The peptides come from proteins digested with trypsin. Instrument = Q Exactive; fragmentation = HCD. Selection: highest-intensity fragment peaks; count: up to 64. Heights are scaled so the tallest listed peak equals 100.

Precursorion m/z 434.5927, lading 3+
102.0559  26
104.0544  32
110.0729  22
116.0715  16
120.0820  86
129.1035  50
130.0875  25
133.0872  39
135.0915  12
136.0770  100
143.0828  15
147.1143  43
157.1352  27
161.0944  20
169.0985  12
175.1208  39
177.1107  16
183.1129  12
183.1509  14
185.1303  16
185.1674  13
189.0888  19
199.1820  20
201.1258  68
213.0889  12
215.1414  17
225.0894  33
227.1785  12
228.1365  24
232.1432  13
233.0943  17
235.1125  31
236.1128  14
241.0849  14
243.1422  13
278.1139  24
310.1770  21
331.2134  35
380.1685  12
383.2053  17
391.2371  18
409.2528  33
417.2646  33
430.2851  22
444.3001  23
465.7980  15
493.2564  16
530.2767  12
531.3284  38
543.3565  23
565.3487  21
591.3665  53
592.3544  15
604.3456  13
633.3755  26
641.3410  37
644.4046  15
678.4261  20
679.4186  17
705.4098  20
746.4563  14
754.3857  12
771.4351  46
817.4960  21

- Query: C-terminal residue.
  Lysine, i.e. K.

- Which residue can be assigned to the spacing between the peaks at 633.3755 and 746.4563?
  Difference 113.0808, in line with leucine or isoleucine (L/I) (residue mass 113.0841).

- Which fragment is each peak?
  y1 +K = 147.1143 | y3 +PF = 391.2371 | y5 +NK = 633.3755 | y6 +I = 746.4563 | y7 +A = 817.4960 | y7++ = 409.2528 | y8++ +L = 465.7980 | y1-H2O = 129.1035 | y1-NH3 = 130.0875 | b2-H2O = 241.0849 | a1 = 102.0559 | imm(F) = 120.0820

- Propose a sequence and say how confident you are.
  1) EEILAINKPFK [confident, 99%]

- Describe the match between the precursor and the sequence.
  Calculated m/z 434.5870 implies an error of +13.2 ppm.

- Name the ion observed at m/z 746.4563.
  m/z 746.4563 = y6; the last 6 residues (INKPFK), charge 1+.

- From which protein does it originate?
  Cocaine esterase (CES2, O00748), residues 298 to 308.

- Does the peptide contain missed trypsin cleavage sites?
  The peptide contains none.